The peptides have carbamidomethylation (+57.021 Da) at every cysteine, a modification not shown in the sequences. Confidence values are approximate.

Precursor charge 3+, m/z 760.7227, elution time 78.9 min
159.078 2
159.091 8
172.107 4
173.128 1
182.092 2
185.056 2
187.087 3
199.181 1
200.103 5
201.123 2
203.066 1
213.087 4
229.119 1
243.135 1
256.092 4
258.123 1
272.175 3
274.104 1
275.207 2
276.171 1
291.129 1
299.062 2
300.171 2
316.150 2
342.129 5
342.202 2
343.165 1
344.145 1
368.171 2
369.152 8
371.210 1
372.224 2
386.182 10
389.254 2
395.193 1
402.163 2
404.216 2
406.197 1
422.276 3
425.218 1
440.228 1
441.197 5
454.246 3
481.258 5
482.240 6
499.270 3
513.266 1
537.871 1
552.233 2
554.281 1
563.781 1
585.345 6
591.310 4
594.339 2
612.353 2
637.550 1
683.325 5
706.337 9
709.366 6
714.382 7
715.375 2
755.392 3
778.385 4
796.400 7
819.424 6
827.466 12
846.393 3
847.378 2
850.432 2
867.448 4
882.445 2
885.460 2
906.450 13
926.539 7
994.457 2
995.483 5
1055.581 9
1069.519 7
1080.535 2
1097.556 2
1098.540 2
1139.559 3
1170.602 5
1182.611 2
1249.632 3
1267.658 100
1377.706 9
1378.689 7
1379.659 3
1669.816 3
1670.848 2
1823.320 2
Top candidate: QAWLIDSAQPDEVLEYFKK [almost certain]
Modified residues: none; Chemical formula: C106H158N24O32; Precursor mass error: -0.5 ppm; Explained intensity: 74%; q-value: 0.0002
What each peak is:
- 275.207: y2+ +KK
- 422.276: y3+ +F
- 585.345: y4+ +Y
- 714.382: y5+ +E
- 827.466: y6+ +L
- 926.539: y7+ +V
- 1055.581: y8+ +E
- 1170.602: y9+ +D
- 1267.658: y10+ +P
- 200.103: b2+ +QA
- 386.182: b3+ +W
- 499.270: b4+ +L
- 612.353: b5+ +I
- 885.460: b8+ +DSA
- 1249.632: y10-H2O+
- 1377.706: y11-H2O+
- 1378.689: y11-NH3+
- 882.445: y15-H2O++
- 182.092: b2-H2O+
- 368.171: b3-H2O+
- 369.152: b3-NH3+
- 481.258: b4-H2O+
- 482.240: b4-NH3+
- 594.339: b5-H2O+
- 709.366: b6-H2O+
- 796.400: b7-H2O+
- 867.448: b8-H2O+
- 995.483: b9-H2O+
- 172.107: a2+
- 159.078: internal-SA
- 185.056: internal-DS-H2O
- 201.123: internal-ID-CO
- 203.066: internal-DS
- 213.087: internal-PD
- 229.119: internal-ID
- 243.135: internal-LE
- 256.092: internal-DSA-H2O
- 258.123: internal-AW
- 272.175: internal-WL-CO
- 274.104: internal-DSA
- 276.171: internal-FK
- 300.171: internal-WL
- 316.150: internal-IDS
- 342.129: internal-PDE
- 342.202: internal-LID
- 344.145: internal-DEV
- 371.210: internal-AWL
- 402.163: internal-DSAQ
- 406.197: internal-LEY
- 441.197: internal-PDEV
- 554.281: internal-PDEVL
- 683.325: internal-PDEVLE
- 159.091: immonium W
Apparently also in the isolation window: LGVENIEINDLYSIDSDTLR, charge 3, m/z 760.39; its peaks: y3+ 389.254, b5+ 513.266, y5+ 591.310, y6+ 706.337, b7+ 755.392, y7+ 819.424, y8+ 906.450, y9+ 1069.519

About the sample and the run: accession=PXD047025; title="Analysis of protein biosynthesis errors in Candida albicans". Sample source (organism): Candida albicans. Experimental condition: strain: T0; genotype: wild type; material: cells; medium: YPD; time: exponential phase (OD 1.0-1.5). Peptides were produced with trypsin as the protease. MS used: Q Exactive.